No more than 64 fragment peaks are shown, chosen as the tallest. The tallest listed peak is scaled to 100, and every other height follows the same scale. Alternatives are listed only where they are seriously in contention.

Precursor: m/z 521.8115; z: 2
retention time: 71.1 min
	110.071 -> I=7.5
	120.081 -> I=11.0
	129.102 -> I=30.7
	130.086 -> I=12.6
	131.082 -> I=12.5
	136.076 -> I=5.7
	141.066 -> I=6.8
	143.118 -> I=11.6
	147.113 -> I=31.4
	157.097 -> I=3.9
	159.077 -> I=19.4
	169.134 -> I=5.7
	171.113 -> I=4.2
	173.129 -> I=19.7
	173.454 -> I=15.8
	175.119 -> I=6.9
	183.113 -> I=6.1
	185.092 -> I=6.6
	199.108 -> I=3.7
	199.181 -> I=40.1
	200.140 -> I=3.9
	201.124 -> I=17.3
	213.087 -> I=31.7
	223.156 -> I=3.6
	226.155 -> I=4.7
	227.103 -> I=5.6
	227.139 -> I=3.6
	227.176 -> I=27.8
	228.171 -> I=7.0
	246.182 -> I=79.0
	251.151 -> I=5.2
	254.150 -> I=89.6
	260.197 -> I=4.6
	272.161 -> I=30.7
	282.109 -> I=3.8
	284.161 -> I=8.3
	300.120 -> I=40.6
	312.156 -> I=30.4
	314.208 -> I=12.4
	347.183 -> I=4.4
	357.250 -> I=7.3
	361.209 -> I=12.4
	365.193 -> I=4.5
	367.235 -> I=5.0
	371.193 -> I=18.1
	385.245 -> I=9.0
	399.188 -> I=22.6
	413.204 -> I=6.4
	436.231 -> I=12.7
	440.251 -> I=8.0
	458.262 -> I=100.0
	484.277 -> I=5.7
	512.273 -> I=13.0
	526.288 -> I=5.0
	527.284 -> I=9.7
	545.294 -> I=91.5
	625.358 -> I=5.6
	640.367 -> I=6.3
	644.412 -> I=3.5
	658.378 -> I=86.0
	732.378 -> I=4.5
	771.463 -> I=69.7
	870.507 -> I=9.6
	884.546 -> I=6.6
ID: ASILISPDVK
Chance of being right: 99%
Mods: none | Chemical formula: C47H83N11O15 | Monoisotopic mass: 1041.6070 Da | Precursor error: +1.4 ppm | Matched intensity: 83% | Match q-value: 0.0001 | From protein: Phospholipase, patatin family (HMPREF0397_1968, D5RFI3) | Taxon: Fusobacterium nucleatum | Observed mass: 1041.608 Da | Order not fixed by the main ion series: A1-S2
Fragment annotation: 147.113: y1 | 246.182: y2 | 361.209: y3 | 458.262: y4 | 545.294: y5 | 658.378: y6 | 771.463: y7 | 884.546: y8 | 159.077: b2 | 272.161: b3 | 385.245: b4 | 129.102: y1-H2O | 130.086: y1-NH3 | 228.171: y2-H2O | 440.251: y4-H2O | 527.284: y5-H2O | 640.367: y6-H2O | 141.066: b2-H2O | 254.150: b3-H2O | 367.235: b4-H2O | 131.082: a2 | 357.250: a4 | 157.097: internal SP-CO | 173.129: internal SI-CO | 183.113: internal SI-H2O | 185.092: internal SP | 199.181: internal IL-CO | 201.124: internal SI | 213.087: internal PD | 227.176: internal IL | 282.109: internal SPD-H2O | 300.120: internal SPD | 312.156: internal PDV | 314.208: internal SIL | 399.188: internal SPDV | 413.204: internal ISPD

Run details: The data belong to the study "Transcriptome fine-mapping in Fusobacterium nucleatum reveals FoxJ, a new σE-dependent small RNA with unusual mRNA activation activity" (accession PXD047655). The sample material stems from Fusobacterium nucleatum subsp. nucleatum ATCC 23726. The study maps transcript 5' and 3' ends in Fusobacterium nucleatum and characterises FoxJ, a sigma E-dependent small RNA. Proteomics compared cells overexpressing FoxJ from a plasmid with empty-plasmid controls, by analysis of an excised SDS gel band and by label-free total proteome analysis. The sample: strain: ATCC 23726; material: cells; genome: NZ_CP028109.1. The digest was prepared with trypsin. Peptides were fragmented with HCD and the spectra were recorded on Orbitrap Fusion.